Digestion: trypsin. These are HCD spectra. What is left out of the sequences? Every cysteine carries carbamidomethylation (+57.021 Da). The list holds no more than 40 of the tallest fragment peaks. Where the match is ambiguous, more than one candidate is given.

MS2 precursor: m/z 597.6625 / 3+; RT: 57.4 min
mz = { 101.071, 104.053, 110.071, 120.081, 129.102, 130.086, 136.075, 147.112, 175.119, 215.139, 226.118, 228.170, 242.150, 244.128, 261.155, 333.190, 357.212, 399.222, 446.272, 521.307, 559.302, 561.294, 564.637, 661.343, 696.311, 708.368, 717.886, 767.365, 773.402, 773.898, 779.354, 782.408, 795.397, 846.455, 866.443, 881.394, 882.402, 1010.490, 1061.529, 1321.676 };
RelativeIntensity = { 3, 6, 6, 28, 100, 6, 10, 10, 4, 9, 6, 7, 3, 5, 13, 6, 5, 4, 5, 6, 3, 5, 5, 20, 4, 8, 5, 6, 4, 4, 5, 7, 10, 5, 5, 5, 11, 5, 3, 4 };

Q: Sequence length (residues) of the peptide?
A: Residues: 15.

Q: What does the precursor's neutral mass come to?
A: First m/z − 1.00728, then × 3: 1789.966 Da.

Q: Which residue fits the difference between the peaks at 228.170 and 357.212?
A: They sit 129.042 apart, and that matches glutamate (E) (residue mass 129.043).

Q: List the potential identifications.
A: VKELPTLKDMDFLNK (99%)

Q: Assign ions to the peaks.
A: 147.112 (y1); 261.155 (y2); 521.307 (y4); 882.402 (y7); 1010.490 (y8); 1321.676 (y11); 661.343 (y11^2); 717.886 (y12^2); 782.408 (y13^2); 846.455 (y14^2); 564.637 (y14^3); 228.170 (b2); 357.212 (b3); 129.102 (y1-18); 130.086 (y1-17); 244.128 (y2-17); 773.402 (y13-18^2); 773.898 (y13-17^2); 215.139 (int TL); 104.053 (imm M); 120.081 (imm F)